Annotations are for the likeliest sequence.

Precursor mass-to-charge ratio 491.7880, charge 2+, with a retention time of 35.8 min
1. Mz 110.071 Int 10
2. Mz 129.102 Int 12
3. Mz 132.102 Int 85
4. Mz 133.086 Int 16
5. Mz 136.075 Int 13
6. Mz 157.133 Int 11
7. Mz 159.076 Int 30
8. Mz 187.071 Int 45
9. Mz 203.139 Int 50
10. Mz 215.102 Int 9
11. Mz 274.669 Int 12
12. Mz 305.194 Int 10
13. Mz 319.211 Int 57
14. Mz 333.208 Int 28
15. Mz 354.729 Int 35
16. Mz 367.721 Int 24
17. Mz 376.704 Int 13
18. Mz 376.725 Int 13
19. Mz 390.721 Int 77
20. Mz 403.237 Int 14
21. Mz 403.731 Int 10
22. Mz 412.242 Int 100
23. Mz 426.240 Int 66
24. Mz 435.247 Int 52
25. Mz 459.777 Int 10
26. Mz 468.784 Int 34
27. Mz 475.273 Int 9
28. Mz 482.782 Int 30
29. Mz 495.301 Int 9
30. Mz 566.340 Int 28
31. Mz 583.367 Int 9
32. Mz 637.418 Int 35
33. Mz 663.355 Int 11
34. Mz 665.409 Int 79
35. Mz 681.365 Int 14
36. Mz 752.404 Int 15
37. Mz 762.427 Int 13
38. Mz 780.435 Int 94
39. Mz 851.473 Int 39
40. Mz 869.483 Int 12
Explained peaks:
132.102 → y1 +L
203.139 → y2 +A
495.301 → b4
566.340 → b5 +A
665.409 → b6 +V
333.208 → b6^2
780.435 → b7 +D
390.721 → b7^2
851.473 → b8 +A
426.240 → b8^2
274.669 → b5-H2O^2
762.427 → b7-H2O
637.418 → a6
482.782 → parent-H2O^2
159.076 → int. DA-CO
187.071 → int. DA
215.102 → int. VD
ID: (pyro)-QVRKAVDAL [confident, 99%]
PTMs: cyclisation to pyroglutamate on the N-terminus | Calculated monoisotopic mass: 981.5607 Da | Intensity explained: 59% | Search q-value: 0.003 | Protein's organism: Homo sapiens | Residues the ladder does not order: Q1-K4

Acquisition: The sample analysed here came from Homo sapiens. Sample conditions: strain: LP-1; material: cell line MHC class I immunopeptides; extract: 50% acetonitrile C18 elution. A protease was not used on the sample before the peptides were measured. Fragmentation by HCD; spectra measured on Q Exactive.